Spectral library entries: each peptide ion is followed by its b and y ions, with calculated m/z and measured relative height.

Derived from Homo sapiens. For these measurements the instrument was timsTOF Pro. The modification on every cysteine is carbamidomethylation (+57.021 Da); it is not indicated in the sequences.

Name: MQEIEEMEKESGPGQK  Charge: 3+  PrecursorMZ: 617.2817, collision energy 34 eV
260.106 / 43 b2+
389.149 / 73 b3+
429.246 / 30 y4+
486.267 / 66 y5+
573.299 / 58 y6+
610.285 / 58 y11++
674.806 / 64 y12++
702.342 / 36 y7+
731.348 / 70 y13++
795.869 / 37 y14++
830.437 / 100 y8+
1219.562 / 36 y11+

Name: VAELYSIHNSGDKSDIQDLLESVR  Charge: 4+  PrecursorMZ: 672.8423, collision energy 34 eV
361.219 / 91 y3+
413.239 / 100 b4+
490.262 / 42 y4+
603.346 / 71 y5+
701.880 / 45 y12++
716.430 / 75 y6+
787.905 / 96 y14++
831.457 / 44 y7+
956.972 / 70 y17++
959.516 / 77 y8+
1057.030 / 24 y19++
1072.600 / 58 y9+
1274.659 / 63 y11+

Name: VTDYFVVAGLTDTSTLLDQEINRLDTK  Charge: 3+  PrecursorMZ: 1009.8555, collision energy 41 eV
363.187 / 52 y3+
476.271 / 46 y4+
479.214 / 42 b4+
626.282 / 39 b5+
725.350 / 63 b6+
746.416 / 27 y6+
824.419 / 71 b7+
895.456 / 63 b8+
931.479 / 57 y16++
952.477 / 29 b9+
982.003 / 100 y17++
988.542 / 46 y8+
1038.545 / 63 y18++
1065.562 / 35 b10+
1067.055 / 49 y19++
1102.574 / 46 y20++
1152.108 / 41 y21++
1166.609 / 31 b11+
1201.642 / 68 y22++
1414.222 / 46 y25++

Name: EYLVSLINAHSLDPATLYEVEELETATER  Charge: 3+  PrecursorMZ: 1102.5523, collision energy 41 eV
293.113 / 100 b2+
405.209 / 54 y3+
406.197 / 83 b3+
476.246 / 68 y4+
577.294 / 75 y5+
706.337 / 42 y6+
818.466 / 37 b7+
819.421 / 46 y7+
919.488 / 86 b17++
1001.020 / 61 b18++
1065.541 / 56 b19++
1077.506 / 52 y9+
1115.076 / 72 b20++
1176.574 / 43 y10+
1179.597 / 37 b21++
1305.617 / 59 y11+

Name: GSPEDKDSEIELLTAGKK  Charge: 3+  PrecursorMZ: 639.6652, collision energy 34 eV
332.229 / 73 y3+
371.156 / 56 b4+
403.266 / 86 y4+
486.183 / 43 b5+
504.314 / 74 y5+
617.398 / 100 y6+
729.305 / 85 b7+
730.482 / 51 y7+
773.920 / 56 y14++
859.525 / 18 y8+
886.967 / 47 y16++
945.380 / 49 b9+
972.609 / 36 y9+
1058.464 / 13 b10+
1101.651 / 20 y10+
1187.506 / 34 b11+
1303.710 / 14 y12+

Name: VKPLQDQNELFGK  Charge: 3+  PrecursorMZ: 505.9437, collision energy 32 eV
351.203 / 39 y3+
438.307 / 43 b4+
464.287 / 41 y4+
593.329 / 100 y5+
707.372 / 37 y6+
950.458 / 16 y8+
1078.516 / 48 y9+
1191.600 / 46 y10+

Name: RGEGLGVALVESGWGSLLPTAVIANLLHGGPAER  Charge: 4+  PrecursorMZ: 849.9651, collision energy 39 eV
427.248 / 94 b9++
567.804 / 63 y11++
570.299 / 31 b6+
624.346 / 86 y12++
669.368 / 46 b7+
723.353 / 80 y7+
734.881 / 100 b15++
740.405 / 24 b8+
808.449 / 71 y16++
836.437 / 69 y8+
853.489 / 41 b9+
864.991 / 61 y17++
891.481 / 54 b18++
952.557 / 67 b10+
965.049 / 94 y19++
993.560 / 46 y20++
1063.564 / 40 y10+
1081.600 / 44 b11+
1158.627 / 67 y23++
1168.632 / 54 b12+
1225.654 / 37 b13+

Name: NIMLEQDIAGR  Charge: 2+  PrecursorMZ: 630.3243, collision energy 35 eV
228.134 / 100 b2+
359.175 / 48 b3+
416.262 / 52 y4+
659.347 / 62 y6+
788.390 / 53 y7+
901.474 / 42 y8+
1032.514 / 62 y9+

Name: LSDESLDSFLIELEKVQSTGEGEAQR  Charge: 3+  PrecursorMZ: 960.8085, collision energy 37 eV
316.150 / 100 b3+
445.193 / 66 b4+
532.225 / 50 b5+
560.279 / 74 y5+
760.336 / 45 b7+
766.389 / 58 y14++
830.910 / 68 y15++
847.368 / 28 b8+
934.422 / 44 y9+
1107.520 / 68 b10+
1118.558 / 73 y20++
1175.100 / 72 y21++

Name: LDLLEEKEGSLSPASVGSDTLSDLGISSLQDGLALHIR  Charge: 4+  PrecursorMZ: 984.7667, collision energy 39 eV
342.202 / 44 b3+
390.248 / 47 y7++
425.262 / 31 y3+
455.286 / 44 b4+
511.791 / 62 y9++
538.346 / 17 y4+
557.785 / 61 b10++
584.329 / 53 b5+
609.383 / 39 y5+
614.327 / 51 b11++
657.843 / 45 b12++
706.369 / 63 b13++
713.372 / 37 b6+
740.418 / 59 y14++
741.888 / 100 b14++
779.489 / 38 y7+
785.404 / 64 b15++
796.960 / 67 y15++
854.473 / 31 y16++
863.449 / 64 b17++
894.516 / 63 y8+
897.989 / 55 y17++
954.531 / 35 y18++
970.509 / 29 b8+
1005.055 / 32 y19++
1022.574 / 15 y9+
1062.568 / 44 y20++
1106.084 / 35 y21++
1114.563 / 34 b10+
1134.595 / 45 y22++
1135.658 / 53 y10+
1184.129 / 17 y23++
1227.645 / 30 y24++
1227.647 / 6 b11+
1229.116 / 40 b24++
1263.164 / 40 y25++
1311.690 / 54 y26++
1314.679 / 27 b12+
1569.801 / 40 b15+
1668.869 / 38 b16+

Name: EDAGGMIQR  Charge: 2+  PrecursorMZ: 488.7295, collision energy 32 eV
416.262 / 92 y3+
547.302 / 100 y4+
604.324 / 53 y5+
661.345 / 32 y6+
847.409 / 40 y8+

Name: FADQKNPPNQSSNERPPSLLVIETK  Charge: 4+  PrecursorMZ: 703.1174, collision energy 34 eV
377.203 / 30 y3+
590.293 / 50 b5+
691.406 / 68 y12++
702.440 / 16 y6+
704.336 / 46 b6+
791.944 / 100 y14++
801.389 / 84 b7+
835.460 / 46 y15++
899.489 / 81 y16++
1005.037 / 39 y18++
1053.563 / 41 y19++
1110.585 / 61 y20++
1111.053 / 61 b20++